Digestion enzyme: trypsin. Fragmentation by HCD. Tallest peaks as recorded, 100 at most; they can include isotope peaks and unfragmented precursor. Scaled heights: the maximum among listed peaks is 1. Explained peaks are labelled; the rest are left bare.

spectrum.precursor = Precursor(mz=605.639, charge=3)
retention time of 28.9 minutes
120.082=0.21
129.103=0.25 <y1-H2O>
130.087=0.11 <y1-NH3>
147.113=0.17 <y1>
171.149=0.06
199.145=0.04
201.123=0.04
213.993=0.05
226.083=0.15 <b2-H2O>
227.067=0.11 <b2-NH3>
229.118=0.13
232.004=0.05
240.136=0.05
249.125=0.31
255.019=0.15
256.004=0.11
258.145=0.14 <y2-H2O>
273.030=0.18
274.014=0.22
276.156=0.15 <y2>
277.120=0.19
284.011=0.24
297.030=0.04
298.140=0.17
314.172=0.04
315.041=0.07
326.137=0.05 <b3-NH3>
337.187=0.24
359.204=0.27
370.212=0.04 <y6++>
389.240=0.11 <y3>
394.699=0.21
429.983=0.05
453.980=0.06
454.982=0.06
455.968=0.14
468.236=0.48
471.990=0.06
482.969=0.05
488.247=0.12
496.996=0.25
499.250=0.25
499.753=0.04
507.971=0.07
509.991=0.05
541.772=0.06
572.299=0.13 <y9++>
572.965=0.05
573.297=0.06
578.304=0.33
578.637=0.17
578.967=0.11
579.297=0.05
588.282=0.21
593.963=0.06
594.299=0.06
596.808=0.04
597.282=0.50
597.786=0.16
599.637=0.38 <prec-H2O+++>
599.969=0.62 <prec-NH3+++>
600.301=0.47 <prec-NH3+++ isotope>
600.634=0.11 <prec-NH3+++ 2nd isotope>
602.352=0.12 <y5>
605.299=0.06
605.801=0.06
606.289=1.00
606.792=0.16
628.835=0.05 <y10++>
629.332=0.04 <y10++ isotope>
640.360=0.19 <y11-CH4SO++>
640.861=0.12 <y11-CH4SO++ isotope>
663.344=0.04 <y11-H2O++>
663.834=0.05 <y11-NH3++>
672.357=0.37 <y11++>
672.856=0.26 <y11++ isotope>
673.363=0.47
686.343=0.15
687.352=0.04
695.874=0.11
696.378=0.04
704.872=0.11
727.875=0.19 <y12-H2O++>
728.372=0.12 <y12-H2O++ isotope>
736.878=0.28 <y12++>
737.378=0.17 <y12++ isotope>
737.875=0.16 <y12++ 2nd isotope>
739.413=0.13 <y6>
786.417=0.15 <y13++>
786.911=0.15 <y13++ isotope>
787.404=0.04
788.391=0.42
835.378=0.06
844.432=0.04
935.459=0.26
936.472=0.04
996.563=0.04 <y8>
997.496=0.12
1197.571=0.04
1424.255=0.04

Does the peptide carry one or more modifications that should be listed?
Yes; oxidation on M7.

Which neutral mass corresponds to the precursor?
1813.895 Da, where the mass equals 3 times (m/z − 1.00728).

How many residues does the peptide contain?
15 residues long.

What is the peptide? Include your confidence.
QDVESLM(ox)EKHNVLEK [99%]

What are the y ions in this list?
y1, y2, y3, y5, y6, y8, y9, y10, y11, y12 and y13.

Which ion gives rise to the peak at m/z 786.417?
m/z 786.417: y13++, the last 13 residues (VESLMEKHNVLEK), charge 2+.

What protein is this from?
Coiled-coil domain-containing protein 91 (CCDC91, Q7Z6B0), residues 157 to 171.

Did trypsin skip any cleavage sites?
No cut occurred after K9, so the count is 1.